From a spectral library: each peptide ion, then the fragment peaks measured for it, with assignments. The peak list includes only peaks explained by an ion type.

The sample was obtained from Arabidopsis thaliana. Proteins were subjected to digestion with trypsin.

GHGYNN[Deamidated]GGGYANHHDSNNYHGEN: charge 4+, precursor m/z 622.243
1186.448 | 382 = y10
1049.385 | 300 = y9
934.362 | 123 = y8
921.859 | 570 = y17^2
917.336 | 195 = y8-17
864.844 | 214 = y15^2
847.328 | 100 = y7
827.814 | 145 = y14-17^2
815.304 | 615 = b9
798.282 | 189 = b9-17
758.288 | 106 = b8
754.798 | 771 = y13^2
746.285 | 416 = y13-17^2
719.280 | 209 = b14^2
701.261 | 198 = b7
662.257 | 248 = y11^2
644.241 | 302 = b6
593.727 | 59 = y10^2
529.214 | 557 = b5
512.187 | 206 = b5-17
456.181 | 462 = y4
439.158 | 203 = y4-17
415.174 | 405 = b4
387.176 | 257 = a4
371.134 | 59 = b8-17^2
342.623 | 160 = b7-17^2
322.625 | 64 = b6^2
301.129 | 54 = YH internal
278.114 | 58 = YN internal
265.112 | 77 = b5^2
252.109 | 628 = b3
234.098 | 67 = b3-18
230.077 | 67 = NN[Deamidated] internal
221.092 | 86 = GY internal
195.087 | 999 = b2
193.097 | 500 = GY-28 internal
187.071 | 87 = GE internal
167.093 | 338 = a2
Certainty: 98%

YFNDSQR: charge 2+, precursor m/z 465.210
766.346 | 501 = y6
749.326 | 75 = y6-17
619.279 | 999 = y5
602.255 | 153 = y5-17
505.237 | 192 = y4
390.210 | 284 = y3
311.140 | 40 = b2
303.176 | 29 = y2
286.150 | 30 = y2-17
283.144 | 371 = a2
230.077 | 18 = ND internal
175.119 | 120 = y1
158.092 | 21 = y1-17
Certainty: 99%

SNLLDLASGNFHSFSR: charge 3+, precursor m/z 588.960
1337.618 | 102 = y12
1109.505 | 503 = y10
1092.483 | 24 = y10-17
1038.470 | 813 = y9
1021.445 | 66 = y9-17
1020.449 | 22 = y9-18
951.438 | 418 = y8
934.415 | 15 = y8-17
894.412 | 123 = y7
780.373 | 186 = y6
725.854 | 125 = y13^2
669.309 | 288 = y12^2
660.801 | 61 = y12-17^2
633.306 | 397 = y5
616.281 | 24 = y5-17
611.795 | 157 = y11^2
602.794 | 25 = y11-18^2
555.257 | 366 = y10^2
546.745 | 70 = y10-17^2
519.738 | 282 = y9^2
511.227 | 67 = y9-17^2
496.248 | 382 = y4
476.222 | 143 = y8^2
467.217 | 15 = y8-18^2
428.251 | 14 = b4
413.238 | 24 = LDLA internal
411.220 | 24 = b4-17
409.217 | 97 = y3
390.694 | 21 = y6^2
387.186 | 24 = DLAS internal
342.199 | 161 = LLD internal
317.156 | 37 = y5^2
315.165 | 289 = b3
300.153 | 103 = DLA internal
298.138 | 47 = b3-17
287.169 | 63 = a3
262.149 | 59 = y2
259.102 | 16 = SGN internal
245.122 | 18 = y2-17
229.117 | 239 = LD internal
228.134 | 15 = NL internal
227.175 | 47 = LL internal
202.081 | 999 = b2
201.122 | 373 = LD-28 internal
199.179 | 86 = LL-28 internal
185.127 | 14 = LA internal
185.055 | 103 = b2-17
184.071 | 16 = b2-18
175.118 | 41 = y1
174.086 | 60 = a2
159.076 | 13 = AS internal
157.133 | 17 = LA-28 internal
Certainty: 99%